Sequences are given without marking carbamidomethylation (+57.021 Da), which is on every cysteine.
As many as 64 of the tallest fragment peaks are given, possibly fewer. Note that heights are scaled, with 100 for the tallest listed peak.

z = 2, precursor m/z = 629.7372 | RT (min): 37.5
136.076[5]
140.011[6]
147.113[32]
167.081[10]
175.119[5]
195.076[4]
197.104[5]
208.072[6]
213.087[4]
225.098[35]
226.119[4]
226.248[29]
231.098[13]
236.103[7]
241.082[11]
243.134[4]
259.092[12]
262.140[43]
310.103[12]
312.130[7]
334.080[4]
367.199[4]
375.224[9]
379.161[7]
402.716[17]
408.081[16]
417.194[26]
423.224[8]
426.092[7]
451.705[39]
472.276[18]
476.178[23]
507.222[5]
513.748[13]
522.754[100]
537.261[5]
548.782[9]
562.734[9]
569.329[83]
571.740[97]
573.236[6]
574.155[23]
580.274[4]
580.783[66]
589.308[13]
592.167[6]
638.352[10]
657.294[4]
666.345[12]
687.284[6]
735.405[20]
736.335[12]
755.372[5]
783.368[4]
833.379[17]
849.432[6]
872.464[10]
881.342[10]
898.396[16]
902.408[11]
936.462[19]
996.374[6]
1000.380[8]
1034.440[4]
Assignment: EES(ph)PS(ph)PPLDK 99%
Precursor error: +2.5 ppm; Share of listed intensity explained: 38%; Bond coverage: 8 of 9; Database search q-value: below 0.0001; Residues the ladder does not order: none
Fragment assignments:
y1 147.113
y2 262.140
y3 375.224
y4 472.276
y5 569.329
y6 736.335
y7 833.379
y7++ 417.194
y8 1000.380
b2 259.092
b3 426.092
y6-H3PO4 638.352
y7-H3PO4 735.405
y8-H3PO4 902.408
y8-H3PO4++ 451.705
b2-H2O 241.082
b3-H2O 408.081
b5-H3PO4 592.167
a2 231.098
int(PPLD) 423.224

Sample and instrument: The sample material stems from Arabidopsis thaliana. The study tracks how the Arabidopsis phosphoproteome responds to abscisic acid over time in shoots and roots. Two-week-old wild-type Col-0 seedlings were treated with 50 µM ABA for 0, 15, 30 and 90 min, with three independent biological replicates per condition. Recorded for this sample: strain: Col-0; genotype: wild type; material: shoot; treatment: abscisic acid (ABA); dose: 50 µM; time: 90 min; extract: phosphopeptide enrichment (HAMMOC). Digest: trypsin. The fragmentation method was HCD, and the measurements were made on Q Exactive.